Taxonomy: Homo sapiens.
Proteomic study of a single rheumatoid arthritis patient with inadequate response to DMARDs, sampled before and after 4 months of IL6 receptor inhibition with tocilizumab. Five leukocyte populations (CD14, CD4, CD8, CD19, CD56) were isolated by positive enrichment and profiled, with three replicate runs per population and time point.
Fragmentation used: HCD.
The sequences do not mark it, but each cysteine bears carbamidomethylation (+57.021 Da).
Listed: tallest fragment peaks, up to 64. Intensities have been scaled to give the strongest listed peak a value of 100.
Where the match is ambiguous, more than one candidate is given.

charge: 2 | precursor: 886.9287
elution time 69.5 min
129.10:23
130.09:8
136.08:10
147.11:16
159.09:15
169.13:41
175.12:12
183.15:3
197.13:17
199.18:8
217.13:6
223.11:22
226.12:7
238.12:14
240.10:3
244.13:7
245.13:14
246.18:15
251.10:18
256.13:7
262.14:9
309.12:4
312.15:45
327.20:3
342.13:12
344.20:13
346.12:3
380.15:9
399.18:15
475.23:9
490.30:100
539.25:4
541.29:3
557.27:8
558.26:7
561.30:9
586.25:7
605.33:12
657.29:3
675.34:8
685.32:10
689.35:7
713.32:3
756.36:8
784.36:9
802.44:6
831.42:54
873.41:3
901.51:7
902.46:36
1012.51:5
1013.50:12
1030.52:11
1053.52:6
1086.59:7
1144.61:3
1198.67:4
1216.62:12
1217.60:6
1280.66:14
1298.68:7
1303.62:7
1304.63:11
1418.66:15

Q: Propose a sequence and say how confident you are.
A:
#1 GTPVDSWQAPEDPFVK (99%)

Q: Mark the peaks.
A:
mz,ion
490.30,y4
831.42,y7
312.15,PVD internal
169.13,PV-CO internal
902.46,y8
129.10,y1-H2O
197.13,PV internal
147.11,y1
246.18,y2
159.09,imm. W
1418.66,y12
399.18,PVDS internal
245.13,PF internal
238.12,b3-H2O
344.20,PFV internal
342.13,PED internal
1013.50,y9-NH3
605.33,y5
1030.52,y9
685.32,PEDPFV internal
130.09,y1-NH3
586.25,PEDPF internal
256.13,b3
1303.62,y11
217.13,PF-CO internal
1012.51,y9-H2O
539.25,b6-H2O
713.32,PVDSWQ internal

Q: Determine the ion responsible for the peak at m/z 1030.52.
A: m/z: 1030.52 | Ion: y9 | Description: the last 9 residues (QAPEDPFVK), charge 1+

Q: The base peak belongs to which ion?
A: m/z 490.30 = y4; the last 4 residues (PFVK), charge 1+.

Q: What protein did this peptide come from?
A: Thromboxane-A synthase (TBXAS1, P24557), residues 196 to 211.

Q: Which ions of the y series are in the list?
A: y1, y2, y4, y5, y7, y8, y9, y11 and y12.